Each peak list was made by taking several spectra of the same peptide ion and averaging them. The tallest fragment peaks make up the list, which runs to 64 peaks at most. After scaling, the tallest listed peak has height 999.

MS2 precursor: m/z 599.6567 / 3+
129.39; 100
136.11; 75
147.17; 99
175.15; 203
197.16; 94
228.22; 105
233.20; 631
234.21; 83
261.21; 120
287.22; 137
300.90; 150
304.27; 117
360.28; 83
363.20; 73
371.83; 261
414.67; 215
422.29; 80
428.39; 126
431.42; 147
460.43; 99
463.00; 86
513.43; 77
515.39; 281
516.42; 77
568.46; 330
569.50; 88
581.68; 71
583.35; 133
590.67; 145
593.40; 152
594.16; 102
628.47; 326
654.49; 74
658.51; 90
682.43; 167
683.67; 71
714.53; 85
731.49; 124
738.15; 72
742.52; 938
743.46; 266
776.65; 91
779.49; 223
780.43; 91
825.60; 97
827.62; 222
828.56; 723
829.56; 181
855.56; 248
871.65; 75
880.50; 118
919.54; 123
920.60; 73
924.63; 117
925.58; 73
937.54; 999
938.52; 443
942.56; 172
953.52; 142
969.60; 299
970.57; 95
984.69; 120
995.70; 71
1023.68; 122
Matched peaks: 147.17 y1 +K, 360.28 y3 +NV, 431.42 y4 +A, 568.46 y5 +H, 731.49 y6 +Y, 828.56 y7 +P, 942.56 y8 +N, 825.60 y14++, 304.27 b2 +FR, 515.39 b4 +PN, 628.47 b5 +I, 742.52 b6 +N, 371.83 b6++, 855.56 b7 +I, 969.60 b8 +N, 776.65 b13++, 287.22 b2-NH3, 428.39 b7++ or y11+++, 714.53 a6 or y6-NH3, 136.11 immonium Y, 516.42 b4 isotope, 569.50 y5 isotope, 743.46 b6 isotope, 829.56 y7 isotope, 970.57 b8 isotope
Likeliest peptide: FRPNININPYHANVK (confident, 99%)
Share of listed intensity explained: 47%; Order taken from the database: P3-N4

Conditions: The sample analysed here came from Zea mays. The fragments were produced by HCD. Low-resolution MS/MS; allow 0.5 m/z on fragment masses.